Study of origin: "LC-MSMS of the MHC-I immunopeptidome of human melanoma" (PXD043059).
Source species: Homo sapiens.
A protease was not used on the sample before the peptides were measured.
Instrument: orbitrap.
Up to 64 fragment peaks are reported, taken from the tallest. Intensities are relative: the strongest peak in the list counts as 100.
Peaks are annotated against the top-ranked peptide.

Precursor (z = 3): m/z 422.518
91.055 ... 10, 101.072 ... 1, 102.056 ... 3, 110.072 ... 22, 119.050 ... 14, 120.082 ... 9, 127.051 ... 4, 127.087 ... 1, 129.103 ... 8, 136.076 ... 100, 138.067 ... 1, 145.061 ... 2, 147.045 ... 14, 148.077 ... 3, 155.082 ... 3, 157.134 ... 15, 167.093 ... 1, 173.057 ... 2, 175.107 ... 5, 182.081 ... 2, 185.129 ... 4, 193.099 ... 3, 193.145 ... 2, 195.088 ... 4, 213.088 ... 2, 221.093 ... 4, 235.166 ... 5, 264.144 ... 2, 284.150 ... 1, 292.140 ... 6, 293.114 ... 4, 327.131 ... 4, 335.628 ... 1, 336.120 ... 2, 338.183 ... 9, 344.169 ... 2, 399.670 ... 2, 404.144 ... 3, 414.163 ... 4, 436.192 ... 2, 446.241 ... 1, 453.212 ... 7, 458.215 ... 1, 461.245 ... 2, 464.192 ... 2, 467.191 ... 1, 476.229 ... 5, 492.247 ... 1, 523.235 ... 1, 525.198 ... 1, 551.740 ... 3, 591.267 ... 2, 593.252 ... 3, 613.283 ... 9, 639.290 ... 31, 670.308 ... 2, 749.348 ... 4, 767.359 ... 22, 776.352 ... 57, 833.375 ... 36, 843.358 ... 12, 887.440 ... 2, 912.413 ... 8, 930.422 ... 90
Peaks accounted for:
y1 +Y	182.081
y2 +R	338.183
y3 +D	453.212
y4 +W	639.290
y5 +H	776.352
y6 +G	833.375
y7 +P	930.422
y8++ +D	523.235
y9++ +G	551.740
b2 +YG	221.093
b3 +D	336.120
y7-H2O	912.413
a2	193.099
int. PG-CO	127.087
int. GD-CO	145.061
int. PG	155.082
int. GH-CO	167.093
int. GD	173.057
int. GH	195.088
int. DP	213.088
int. PGH	292.140
int. GDPG	327.131
int. WDR	458.215
int. PGHWD	593.252
int. PGHWDR	749.348
imm(H)	110.072
imm(Y)	136.076
Assignment: YGDPGHWDRY
How sure: confident
Molecular formula: C58H72N16O17; Theoretical neutral mass: 1264.5261 Da; Matched intensity: 69%; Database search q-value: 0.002; Protein match: Protein transport protein Sec16A (SEC16A, O15027); Protein's organism: Homo sapiens; Observed mass: 1264.532 Da; Residues whose order the peaks leave open: none